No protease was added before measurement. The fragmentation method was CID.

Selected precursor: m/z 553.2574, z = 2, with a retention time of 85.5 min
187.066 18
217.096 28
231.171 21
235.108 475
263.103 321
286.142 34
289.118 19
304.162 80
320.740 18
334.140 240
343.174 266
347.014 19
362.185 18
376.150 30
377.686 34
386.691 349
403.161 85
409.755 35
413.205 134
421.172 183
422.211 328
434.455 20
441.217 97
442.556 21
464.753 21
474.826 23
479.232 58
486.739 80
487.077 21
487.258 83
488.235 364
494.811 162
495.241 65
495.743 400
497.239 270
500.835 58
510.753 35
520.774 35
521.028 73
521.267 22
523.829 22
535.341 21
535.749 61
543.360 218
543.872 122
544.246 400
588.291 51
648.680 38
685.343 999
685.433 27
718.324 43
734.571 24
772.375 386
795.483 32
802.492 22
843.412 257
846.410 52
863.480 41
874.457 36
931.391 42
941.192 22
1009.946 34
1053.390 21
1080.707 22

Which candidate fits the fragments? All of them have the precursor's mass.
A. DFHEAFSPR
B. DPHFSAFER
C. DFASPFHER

The peptide is DFASPFHER (C). Ion matches (b and y): 5 for A, 3 for B and 14 for C.

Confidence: confident
Labelled peaks:
304.162  y2
441.217  y3
588.291  y4
685.343  y5
343.174  y5^2+
772.375  y6
386.691  y6^2+
843.412  y7
422.211  y7^2+
495.743  y8^2+
263.103  b2
334.140  b3
421.172  b4
931.391  b8
377.686  y6-H2O^2+
413.205  y7-H2O^2+
486.739  y8-H2O^2+
403.161  b4-H2O
235.108  a2
544.246  p-H2O^2+